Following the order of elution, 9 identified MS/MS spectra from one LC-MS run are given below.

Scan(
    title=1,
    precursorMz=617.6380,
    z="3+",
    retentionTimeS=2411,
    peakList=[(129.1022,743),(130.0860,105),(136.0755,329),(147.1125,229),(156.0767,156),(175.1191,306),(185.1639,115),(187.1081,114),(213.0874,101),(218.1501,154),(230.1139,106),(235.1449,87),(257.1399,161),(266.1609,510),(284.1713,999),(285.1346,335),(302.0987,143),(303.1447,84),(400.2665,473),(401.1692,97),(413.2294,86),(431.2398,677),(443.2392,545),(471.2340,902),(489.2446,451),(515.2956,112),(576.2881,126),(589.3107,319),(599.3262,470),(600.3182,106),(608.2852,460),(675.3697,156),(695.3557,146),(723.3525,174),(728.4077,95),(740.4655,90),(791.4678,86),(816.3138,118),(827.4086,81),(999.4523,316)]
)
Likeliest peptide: RFSQGFKGDEFNVYR picked at isotope +1
Conf.: 0.85
Cleavages seen: 5 of 14
Peak identities: 175.1191 -> y1, 827.4086 -> y6, 999.4523 -> y8, 576.2881 -> b5, 723.3525 -> b6, 136.0755 -> Y immonium

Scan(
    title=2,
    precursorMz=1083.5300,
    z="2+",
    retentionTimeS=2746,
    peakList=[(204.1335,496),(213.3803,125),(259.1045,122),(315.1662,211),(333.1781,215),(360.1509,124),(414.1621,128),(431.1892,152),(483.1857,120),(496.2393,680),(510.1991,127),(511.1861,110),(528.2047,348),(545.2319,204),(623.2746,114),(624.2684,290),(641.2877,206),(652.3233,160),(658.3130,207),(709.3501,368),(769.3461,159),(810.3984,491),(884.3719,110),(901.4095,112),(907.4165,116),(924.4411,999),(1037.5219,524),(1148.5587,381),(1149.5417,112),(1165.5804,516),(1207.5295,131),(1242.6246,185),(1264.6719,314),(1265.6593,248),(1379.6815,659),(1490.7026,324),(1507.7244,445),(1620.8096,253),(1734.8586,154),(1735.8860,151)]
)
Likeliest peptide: TSGNANLQDVQINTGGVYEGK picked at isotope +1
Conf.: 0.99
Cleavages seen: 15 of 20
Peak identities: 204.1335 -> y2, 333.1781 -> y3, 496.2393 -> y4, 652.3233 -> y6, 709.3501 -> y7, 810.3984 -> y8, 924.4411 -> y9, 1037.5219 -> y10, 1165.5804 -> y11, 1379.6815 -> y13, 1507.7244 -> y14, 1620.8096 -> y15, 1734.8586 -> y16, 360.1509 -> b4, 431.1892 -> b5, 545.2319 -> b6, 658.3130 -> b7, 901.4095 -> b9, 315.1662 -> y3-H2O, 907.4165 -> y9-NH3, 1148.5587 -> y11-NH3, 1490.7026 -> y14-NH3, 414.1621 -> b5-NH3, 528.2047 -> b6-NH3, 641.2877 -> b7-NH3, 769.3461 -> b8-NH3, 884.3719 -> b9-NH3, 259.1045 -> int. SGN

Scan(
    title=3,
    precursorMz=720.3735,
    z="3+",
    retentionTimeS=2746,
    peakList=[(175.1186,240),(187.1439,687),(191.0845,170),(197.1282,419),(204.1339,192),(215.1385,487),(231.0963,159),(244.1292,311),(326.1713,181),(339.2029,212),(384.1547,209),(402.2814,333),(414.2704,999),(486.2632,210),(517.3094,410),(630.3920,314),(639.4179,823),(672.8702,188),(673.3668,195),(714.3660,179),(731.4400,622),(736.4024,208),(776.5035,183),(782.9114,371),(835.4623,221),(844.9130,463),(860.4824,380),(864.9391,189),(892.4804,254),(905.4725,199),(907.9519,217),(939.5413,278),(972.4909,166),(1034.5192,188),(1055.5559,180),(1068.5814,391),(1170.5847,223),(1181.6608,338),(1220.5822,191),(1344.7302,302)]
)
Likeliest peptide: AATLLHEVGYDQETIDKVR picked at isotope +1
Conf.: 0.99
Cleavages seen: 13 of 18
Peak identities: 175.1186 -> y1, 402.2814 -> y3, 517.3094 -> y4, 630.3920 -> y5, 731.4400 -> y6, 860.4824 -> y7, 844.9130 -> y14++, 244.1292 -> b3, 736.4024 -> b7, 835.4623 -> b8, 892.4804 -> b9, 1055.5559 -> b10, 1170.5847 -> b11, 486.2632 -> y8-NH3++, 339.2029 -> b4-H2O, 714.3660 -> precursor-NH3+++

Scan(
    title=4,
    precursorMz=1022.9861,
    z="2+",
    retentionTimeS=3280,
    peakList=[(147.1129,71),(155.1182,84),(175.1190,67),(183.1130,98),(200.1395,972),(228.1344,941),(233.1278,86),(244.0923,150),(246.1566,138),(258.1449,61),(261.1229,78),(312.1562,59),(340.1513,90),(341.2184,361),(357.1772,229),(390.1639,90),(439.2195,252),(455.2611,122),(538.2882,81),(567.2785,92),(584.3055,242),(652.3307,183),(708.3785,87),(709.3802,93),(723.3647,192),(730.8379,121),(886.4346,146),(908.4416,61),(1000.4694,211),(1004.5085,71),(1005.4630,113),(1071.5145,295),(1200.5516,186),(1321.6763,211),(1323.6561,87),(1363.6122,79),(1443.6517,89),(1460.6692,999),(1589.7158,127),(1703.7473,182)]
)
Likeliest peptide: NILNEPYEANYANVYEK picked at isotope +1
Conf.: 0.99
Cleavages seen: 14 of 16
Peak identities: 147.1129 -> y1, 439.2195 -> y3, 538.2882 -> y4, 652.3307 -> y5, 723.3647 -> y6, 886.4346 -> y7, 1000.4694 -> y8, 1071.5145 -> y9, 1200.5516 -> y10, 1363.6122 -> y11, 1460.6692 -> y12, 730.8379 -> y12++, 1589.7158 -> y13, 1703.7473 -> y14, 228.1344 -> b2, 341.2184 -> b3, 455.2611 -> b4, 584.3055 -> b5, 258.1449 -> y2-H2O, 1443.6517 -> y12-NH3, 567.2785 -> b5-NH3, 200.1395 -> a2, 233.1278 -> int. PY-CO, 244.0923 -> int. NE, 261.1229 -> int. PY, 357.1772 -> int. LNE, 390.1639 -> int. EPY

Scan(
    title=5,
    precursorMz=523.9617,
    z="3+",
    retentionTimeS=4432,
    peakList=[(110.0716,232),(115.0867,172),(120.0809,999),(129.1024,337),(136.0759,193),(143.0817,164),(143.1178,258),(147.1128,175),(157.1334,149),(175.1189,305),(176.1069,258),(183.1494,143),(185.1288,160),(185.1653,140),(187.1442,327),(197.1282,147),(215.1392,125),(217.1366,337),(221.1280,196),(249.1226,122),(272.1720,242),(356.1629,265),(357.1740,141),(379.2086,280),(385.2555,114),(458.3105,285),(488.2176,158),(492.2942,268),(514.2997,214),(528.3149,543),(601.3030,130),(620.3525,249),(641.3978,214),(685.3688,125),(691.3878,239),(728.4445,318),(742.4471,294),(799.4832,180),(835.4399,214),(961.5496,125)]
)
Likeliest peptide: MIQDLVQTIE[Methyl]IPR
Conf.: 0.90
Cleavages seen: 8 of 12
Peak identities: 175.1189 -> y1, 272.1720 -> y2, 385.2555 -> y3, 528.3149 -> y4, 641.3978 -> y5, 742.4471 -> y6, 488.2176 -> b4, 601.3030 -> b5, 356.1629 -> b3-NH3, 217.1366 -> a2, 357.1740 -> int. IQD

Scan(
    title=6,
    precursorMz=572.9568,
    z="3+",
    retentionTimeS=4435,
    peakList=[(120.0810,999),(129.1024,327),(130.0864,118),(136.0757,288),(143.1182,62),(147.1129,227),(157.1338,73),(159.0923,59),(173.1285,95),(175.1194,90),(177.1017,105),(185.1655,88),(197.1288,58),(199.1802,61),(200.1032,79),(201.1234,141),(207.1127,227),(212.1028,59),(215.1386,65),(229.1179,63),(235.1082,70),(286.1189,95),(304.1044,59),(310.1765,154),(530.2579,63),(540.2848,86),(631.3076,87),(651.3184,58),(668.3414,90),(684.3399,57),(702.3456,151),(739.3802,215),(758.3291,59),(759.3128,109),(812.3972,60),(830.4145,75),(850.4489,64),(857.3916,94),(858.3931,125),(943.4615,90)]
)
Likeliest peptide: TPFGIDAAGFAQMVYK picked at isotope +1
Conf.: 0.99
Cleavages seen: 8 of 15
Peak identities: 147.1129 -> y1, 310.1765 -> y2, 540.2848 -> y4, 668.3414 -> y5, 739.3802 -> y6, 943.4615 -> y8, 631.3076 -> b6, 702.3456 -> b7, 129.1024 -> y1-H2O, 130.0864 -> y1-NH3, 651.3184 -> y5-NH3, 684.3399 -> b7-H2O, 812.3972 -> b9-H2O, 200.1032 -> int. AQ, 201.1234 -> int. ID-CO, 229.1179 -> int. ID, 530.2579 -> int. PFGID, 120.0810 -> F immonium, 136.0757 -> Y immonium

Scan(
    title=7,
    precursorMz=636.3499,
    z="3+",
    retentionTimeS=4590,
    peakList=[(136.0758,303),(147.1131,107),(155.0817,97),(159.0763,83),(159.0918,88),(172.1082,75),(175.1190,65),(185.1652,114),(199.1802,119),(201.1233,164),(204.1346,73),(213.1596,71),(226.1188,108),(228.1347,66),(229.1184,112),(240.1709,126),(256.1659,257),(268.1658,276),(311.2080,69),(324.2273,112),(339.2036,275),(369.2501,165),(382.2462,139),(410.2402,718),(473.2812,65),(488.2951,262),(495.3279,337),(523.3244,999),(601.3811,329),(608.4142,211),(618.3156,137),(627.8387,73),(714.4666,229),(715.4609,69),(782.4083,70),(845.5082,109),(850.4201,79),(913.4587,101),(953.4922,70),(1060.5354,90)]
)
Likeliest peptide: DANKLIEEFMLLANRK picked at isotope +2
Conf.: 0.90
Cleavages seen: 6 of 15
Peak identities: 147.1131 -> y1, 488.2951 -> y4, 601.3811 -> y5, 714.4666 -> y6, 845.5082 -> y7, 913.4587 -> b8, 1060.5354 -> b9, 159.0763 -> a2

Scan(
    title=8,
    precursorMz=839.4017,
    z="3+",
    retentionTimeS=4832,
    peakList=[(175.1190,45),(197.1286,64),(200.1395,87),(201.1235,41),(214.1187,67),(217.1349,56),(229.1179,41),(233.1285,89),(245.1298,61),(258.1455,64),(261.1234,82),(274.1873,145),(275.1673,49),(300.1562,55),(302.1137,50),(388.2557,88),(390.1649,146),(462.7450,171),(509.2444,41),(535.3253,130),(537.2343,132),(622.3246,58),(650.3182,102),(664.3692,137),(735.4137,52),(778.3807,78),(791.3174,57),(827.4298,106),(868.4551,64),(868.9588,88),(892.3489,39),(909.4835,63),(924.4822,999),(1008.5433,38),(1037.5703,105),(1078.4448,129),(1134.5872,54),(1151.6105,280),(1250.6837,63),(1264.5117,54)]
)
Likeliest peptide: AVESTDGMTADWVNLPYEFLQK picked at isotope +2
Conf.: 0.99
Cleavages seen: 12 of 21
Peak identities: 275.1673 -> y2, 388.2557 -> y3, 535.3253 -> y4, 664.3692 -> y5, 827.4298 -> y6, 924.4822 -> y7, 462.7450 -> y7++, 1037.5703 -> y8, 1151.6105 -> y9, 1250.6837 -> y10, 300.1562 -> b3, 791.3174 -> b8, 1078.4448 -> b11, 1264.5117 -> b12, 258.1455 -> y2-NH3, 1134.5872 -> y9-NH3, 201.1235 -> int. VE-CO, 214.1187 -> int. VN, 229.1179 -> int. VE, 233.1285 -> int. PY-CO, 261.1234 -> int. PY, 302.1137 -> int. DW, 390.1649 -> int. PYE, 537.2343 -> int. PYEF, 650.3182 -> int. PYEFL, 778.3807 -> int. PYEFLQ

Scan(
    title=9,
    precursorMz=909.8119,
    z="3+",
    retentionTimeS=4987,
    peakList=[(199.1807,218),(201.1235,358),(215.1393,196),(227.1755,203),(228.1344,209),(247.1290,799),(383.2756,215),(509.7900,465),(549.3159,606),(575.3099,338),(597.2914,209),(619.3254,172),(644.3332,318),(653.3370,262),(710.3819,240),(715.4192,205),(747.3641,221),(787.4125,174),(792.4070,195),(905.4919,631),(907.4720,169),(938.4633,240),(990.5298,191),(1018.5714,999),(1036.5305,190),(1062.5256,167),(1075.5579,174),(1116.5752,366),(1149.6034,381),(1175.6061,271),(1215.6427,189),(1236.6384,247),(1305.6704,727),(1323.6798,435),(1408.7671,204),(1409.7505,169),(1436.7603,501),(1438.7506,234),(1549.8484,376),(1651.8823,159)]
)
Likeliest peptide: IIRPYFDLMSSILTTNLNGESLLD picked at isotope +2
Conf.: 0.95
Cleavages seen: 11 of 23
Peak identities: 247.1290 -> y2, 227.1755 -> b2, 383.2756 -> b3, 905.4919 -> b7, 1018.5714 -> b8, 509.7900 -> b8++, 1149.6034 -> b9, 575.3099 -> b9++, 1236.6384 -> b10, 1323.6798 -> b11, 1436.7603 -> b12, 1549.8484 -> b13, 1075.5579 -> b19++, 1305.6704 -> b11-H2O, 653.3370 -> b11-H2O++, 199.1807 -> a2, 1408.7671 -> a12, 201.1235 -> int. SI, 215.1393 -> int. LT, 228.1344 -> int. NL

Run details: The sample analysed here came from Maribacter sp. MAR_2009_72. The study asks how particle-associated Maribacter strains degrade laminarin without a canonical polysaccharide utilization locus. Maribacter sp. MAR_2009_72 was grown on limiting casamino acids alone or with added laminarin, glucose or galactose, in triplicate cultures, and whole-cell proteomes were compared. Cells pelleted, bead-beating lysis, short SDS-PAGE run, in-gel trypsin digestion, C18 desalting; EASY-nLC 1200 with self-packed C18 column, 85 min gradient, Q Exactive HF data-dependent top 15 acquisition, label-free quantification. The sample: strain: MAR_2009_72 (DSM 29384); material: cells; medium: HaHa_100V with 0.3 g/L casamino acids; treatment: galactose; dose: 2 g/L; time: harvest at OD600 0.25. Proteins were digested with trypsin. The spectra come from Q Exactive HF, and fragmentation was by HCD.